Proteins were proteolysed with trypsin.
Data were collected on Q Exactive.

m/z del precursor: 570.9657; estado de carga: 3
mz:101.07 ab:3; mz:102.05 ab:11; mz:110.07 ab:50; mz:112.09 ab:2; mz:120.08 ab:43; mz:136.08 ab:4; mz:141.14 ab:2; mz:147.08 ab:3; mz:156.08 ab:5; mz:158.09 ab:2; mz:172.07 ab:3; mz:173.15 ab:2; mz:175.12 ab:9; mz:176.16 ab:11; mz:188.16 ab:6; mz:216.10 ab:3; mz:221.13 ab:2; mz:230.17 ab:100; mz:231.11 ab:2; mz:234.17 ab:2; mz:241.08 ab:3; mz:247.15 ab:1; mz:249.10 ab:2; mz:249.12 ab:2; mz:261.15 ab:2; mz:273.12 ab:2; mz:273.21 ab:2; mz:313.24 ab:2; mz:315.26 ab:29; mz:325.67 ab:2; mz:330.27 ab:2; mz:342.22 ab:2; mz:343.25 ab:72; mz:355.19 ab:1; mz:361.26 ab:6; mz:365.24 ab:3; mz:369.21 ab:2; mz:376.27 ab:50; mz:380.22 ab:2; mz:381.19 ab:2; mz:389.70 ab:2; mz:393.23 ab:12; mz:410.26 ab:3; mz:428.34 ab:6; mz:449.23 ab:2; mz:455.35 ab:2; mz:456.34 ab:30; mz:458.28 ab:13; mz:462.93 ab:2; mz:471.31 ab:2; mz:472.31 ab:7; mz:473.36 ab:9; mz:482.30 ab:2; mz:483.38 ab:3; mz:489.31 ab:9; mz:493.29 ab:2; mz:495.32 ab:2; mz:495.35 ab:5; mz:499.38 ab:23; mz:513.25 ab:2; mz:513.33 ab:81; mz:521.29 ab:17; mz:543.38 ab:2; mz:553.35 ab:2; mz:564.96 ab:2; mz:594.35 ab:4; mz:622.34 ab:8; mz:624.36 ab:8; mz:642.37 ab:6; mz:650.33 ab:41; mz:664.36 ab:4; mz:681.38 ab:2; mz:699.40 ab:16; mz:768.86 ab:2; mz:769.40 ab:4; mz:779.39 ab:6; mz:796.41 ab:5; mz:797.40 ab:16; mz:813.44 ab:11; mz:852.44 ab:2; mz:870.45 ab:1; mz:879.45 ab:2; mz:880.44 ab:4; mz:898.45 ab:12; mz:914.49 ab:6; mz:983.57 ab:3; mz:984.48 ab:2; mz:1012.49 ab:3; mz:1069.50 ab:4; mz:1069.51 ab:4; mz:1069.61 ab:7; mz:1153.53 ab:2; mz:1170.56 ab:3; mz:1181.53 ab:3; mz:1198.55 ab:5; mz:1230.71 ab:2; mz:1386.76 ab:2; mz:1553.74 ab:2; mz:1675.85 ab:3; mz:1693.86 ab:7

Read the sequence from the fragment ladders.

Given a precursor m/z of 570.9657 and a charge of 3+, the neutral mass equals 1709.875 Da.

y series (read from the C-terminus; start 19.018, water plus a proton):
y1 376.27: +357.25 = K(+229.16)
y2 513.33: +137.06 = H
y3 642.37: +129.04 = E
y4 699.40: +57.03 = G
y5 813.44: +114.04 = N
y6 914.49: +101.05 = T
Between the last y ion and the whole peptide (MH+): 796.39 = residues left unassigned

b series, read from the N-terminus, beginning at a proton (1.007):
b1 393.23: +392.22 = Y with the terminal +229.16
b2 521.29: +128.06 = Q
b3 650.33: +129.04 = E
b4 797.40: +147.07 = F
b5 898.45: +101.05 = T
b6 1012.49: +114.04 = N
b7 1069.51: +57.02 = G
b8 1198.55: +129.04 = E
How far from the last b ion to MH+ minus water? 494.32 = a mass that would fit H + K(+229.16)

Calculated mass 1709.878 Da; matched peptide [TMT6plex]-YQEFTNGEHK[TMT6plex].

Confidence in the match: confident, 99%
Explained peaks:
230.17 → intact tag
513.33 → y2
376.27 → y1
110.07 → imm(H)
120.08 → imm(F)
650.33 → b3
521.29 → b2
699.40 → y4
797.40 → b4
393.23 → b1
898.45 → b5
102.05 → imm(E)
813.44 → y5
624.36 → y3-H2O
622.34 → a3
779.39 → b4-H2O
914.49 → y6
642.37 → y3
796.41 → y5-NH3
1198.55 → b8
136.08 → imm(Y)
880.44 → b5-H2O
1069.51 → b7
1012.49 → b6
172.07 → int NG
216.10 → int TN
365.24 → a1
1170.56 → a8
101.07 → imm(Q)
1181.53 → b8-NH3
273.12 → int TNG
231.11 → int FT-H2O
564.96 → precursor-H2O³⁺
495.32 → y2-H2O
493.29 → a2
681.38 → y4-H2O
249.12 → int FT
449.23 → y6-NH3²⁺
221.13 → int FT-CO
870.45 → a5